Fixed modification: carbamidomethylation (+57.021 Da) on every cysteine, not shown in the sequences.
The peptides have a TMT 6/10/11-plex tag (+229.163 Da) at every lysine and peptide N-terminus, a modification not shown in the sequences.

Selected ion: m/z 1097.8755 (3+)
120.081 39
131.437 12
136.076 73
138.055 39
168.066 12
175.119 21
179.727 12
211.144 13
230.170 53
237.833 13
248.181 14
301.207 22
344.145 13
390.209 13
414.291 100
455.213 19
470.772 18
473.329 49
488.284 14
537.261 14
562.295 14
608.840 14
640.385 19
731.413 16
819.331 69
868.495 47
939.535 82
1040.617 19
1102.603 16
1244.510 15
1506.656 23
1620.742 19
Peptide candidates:
1. AIPELDAYEAEGLALDDEDVEELTASQR	0.90
Formula: C138[13C]4H224N33[15N]O55; Theoretical neutral mass: 3290.5881 Da; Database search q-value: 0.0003; Organism: Homo sapiens; Neutral mass: 3290.605 Da
Fragment annotation: imm Y at 136.076 | y(1) at 175.119 | internal IP at 211.144 | tag ion at 230.170 | b(1) at 301.207 | internal LDD at 344.145 | y(3) at 390.209 | b(2) at 414.291 | internal PELD at 455.213 | y(5) at 562.295 | b(4) at 640.385 | b(6) at 868.495 | b(7) at 939.535 | b(8) at 1102.603 | y(13) at 1506.656

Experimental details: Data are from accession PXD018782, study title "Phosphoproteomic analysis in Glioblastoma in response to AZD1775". Derived from Homo sapiens. The proteins had been digested by trypsin. Spectra were acquired by HCD fragmentation.